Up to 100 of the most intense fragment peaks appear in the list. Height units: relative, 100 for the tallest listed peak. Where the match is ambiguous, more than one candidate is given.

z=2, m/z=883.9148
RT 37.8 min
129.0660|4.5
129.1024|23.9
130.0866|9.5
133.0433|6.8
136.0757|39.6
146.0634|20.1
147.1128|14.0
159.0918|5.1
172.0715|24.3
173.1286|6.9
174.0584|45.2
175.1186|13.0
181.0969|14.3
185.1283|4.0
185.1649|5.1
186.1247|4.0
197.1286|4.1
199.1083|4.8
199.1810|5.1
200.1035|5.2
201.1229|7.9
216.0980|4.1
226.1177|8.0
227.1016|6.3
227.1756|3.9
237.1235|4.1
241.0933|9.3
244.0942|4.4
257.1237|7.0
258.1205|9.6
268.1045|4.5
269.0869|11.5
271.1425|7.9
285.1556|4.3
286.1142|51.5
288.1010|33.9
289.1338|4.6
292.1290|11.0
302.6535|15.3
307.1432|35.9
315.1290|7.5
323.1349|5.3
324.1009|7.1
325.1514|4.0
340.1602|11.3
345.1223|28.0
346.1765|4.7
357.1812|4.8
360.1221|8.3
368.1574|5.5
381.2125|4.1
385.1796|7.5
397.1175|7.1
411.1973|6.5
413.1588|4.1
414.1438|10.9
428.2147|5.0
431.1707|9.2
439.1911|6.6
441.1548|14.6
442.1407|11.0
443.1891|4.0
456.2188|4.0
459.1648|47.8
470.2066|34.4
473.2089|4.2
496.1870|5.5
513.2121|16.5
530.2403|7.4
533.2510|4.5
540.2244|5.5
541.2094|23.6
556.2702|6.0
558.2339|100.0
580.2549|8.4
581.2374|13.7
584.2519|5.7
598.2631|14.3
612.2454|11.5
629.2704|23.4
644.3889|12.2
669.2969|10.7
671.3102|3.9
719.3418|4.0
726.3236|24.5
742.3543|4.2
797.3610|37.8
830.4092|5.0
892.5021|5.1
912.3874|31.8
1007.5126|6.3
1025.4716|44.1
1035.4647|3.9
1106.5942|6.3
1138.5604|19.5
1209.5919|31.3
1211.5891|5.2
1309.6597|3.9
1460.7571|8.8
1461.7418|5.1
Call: (+42.01)-MNGNVAILDAGAQYC(+57.02)K (99%)
Modified residues: acetylation on the N-terminus and carbamidomethylation on C15; Theoretical neutral mass: 1765.8127 Da; Mass error: +1.3 ppm; Explained intensity: 73%; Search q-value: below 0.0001; Protein's organism: Echinococcus multilocularis; Measured neutral mass: 1765.815 Da
Assignments: y1 = 147.11; y2 = 307.14; y3 = 470.21; y4 = 598.26; y5 = 669.30; y6 = 726.32; y7 = 797.36; y8 = 912.39; y9 = 1025.47; y10 = 1138.56; y11 = 1209.59; b1 = 174.06; b2 = 288.10; b3 = 345.12; b4 = 459.16; b5 = 558.23; b6 = 629.27; b7 = 742.35; y1-H2O = 129.10; y1-NH3 = 130.09; y2-H2O = 289.13; y4-H2O = 580.25; y4-NH3 = 581.24; b4-H2O = 441.15; b4-NH3 = 442.14; b5-H2O = 540.22; b5-NH3 = 541.21; b6-NH3 = 612.25; a1 = 146.06; a4 = 431.17; a5 = 530.24; int(AG) = 129.07; int(NG) = 172.07; int(AI) = 185.13; int(IL-CO) = 199.18; int(AQ) = 200.10; int(IL) = 227.18; int(DAG) = 244.09; int(GAQ) = 257.12; int(NVA) = 285.16; int(NGN) = 286.11; int(QY) = 292.13; int(DAGA) = 315.13; int(YC(+57.02)) = 324.10; int(NGNV) = 385.18; immonium C(cam) = 133.04; immonium Y = 136.08

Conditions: The biological material was derived from Echinococcus multilocularis. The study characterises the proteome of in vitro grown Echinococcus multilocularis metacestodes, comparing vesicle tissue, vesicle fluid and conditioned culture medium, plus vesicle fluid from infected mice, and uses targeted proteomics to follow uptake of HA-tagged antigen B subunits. Protease for the digest: trypsin. How were the ions fragmented? By HCD.